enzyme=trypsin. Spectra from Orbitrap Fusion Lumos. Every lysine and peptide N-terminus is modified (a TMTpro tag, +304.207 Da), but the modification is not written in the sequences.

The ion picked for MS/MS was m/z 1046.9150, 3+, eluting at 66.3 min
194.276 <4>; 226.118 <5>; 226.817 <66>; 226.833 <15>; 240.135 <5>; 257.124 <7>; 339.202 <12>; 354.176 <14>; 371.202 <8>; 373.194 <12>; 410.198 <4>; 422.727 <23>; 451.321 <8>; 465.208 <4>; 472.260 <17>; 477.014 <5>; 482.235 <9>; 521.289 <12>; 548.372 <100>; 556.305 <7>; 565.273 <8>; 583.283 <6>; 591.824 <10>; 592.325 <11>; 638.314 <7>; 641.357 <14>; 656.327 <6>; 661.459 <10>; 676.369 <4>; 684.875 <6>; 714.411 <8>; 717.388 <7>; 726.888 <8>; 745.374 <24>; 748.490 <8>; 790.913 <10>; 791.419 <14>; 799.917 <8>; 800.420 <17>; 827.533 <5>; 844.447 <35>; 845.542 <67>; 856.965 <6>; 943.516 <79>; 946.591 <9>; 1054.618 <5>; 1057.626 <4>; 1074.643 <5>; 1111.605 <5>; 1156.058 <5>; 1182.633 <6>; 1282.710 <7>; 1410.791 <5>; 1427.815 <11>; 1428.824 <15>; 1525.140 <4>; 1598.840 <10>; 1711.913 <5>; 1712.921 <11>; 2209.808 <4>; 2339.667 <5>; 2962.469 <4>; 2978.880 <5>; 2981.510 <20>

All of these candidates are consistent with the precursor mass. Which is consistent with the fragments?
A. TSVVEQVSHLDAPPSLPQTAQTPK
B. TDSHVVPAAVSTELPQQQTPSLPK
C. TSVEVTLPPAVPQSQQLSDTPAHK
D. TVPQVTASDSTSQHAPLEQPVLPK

Answer: B

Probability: 0.99
Matched peaks: 451.321 = y1 | 548.372 = y2 | 661.459 = y3 | 748.490 = y4 | 845.542 = y5 | 946.591 = y6 | 1074.643 = y7 | 1427.815 = y10 | 714.411 = y10²⁺ | 521.289 = b2 | 745.374 = b4 | 373.194 = b4²⁺ | 844.447 = b5 | 422.727 = b5²⁺ | 943.516 = b6 | 472.260 = b6²⁺ | 1111.605 = b8 | 556.305 = b8²⁺ | 1182.633 = b9 | 591.824 = b9²⁺ | 641.357 = b10²⁺ | 684.875 = b11²⁺ | 1598.840 = b13 | 799.917 = b13²⁺ | 1711.913 = b14 | 827.533 = y5-H2O | 1057.626 = y7-NH3 | 1410.791 = y10-NH3 | 790.913 = b13-H2O²⁺ | 717.388 = a4 | 226.118 = PQ internal | 240.135 = PAA internal | 257.124 = QQ internal | 339.202 = LPQ internal | 354.176 = PQQ internal | 482.235 = PQQQ internal | 583.283 = PQQQT internal | 592.325 = b9²⁺+i | 791.419 = b13-H2O²⁺+i | 1428.824 = y10+i | 1712.921 = b14+i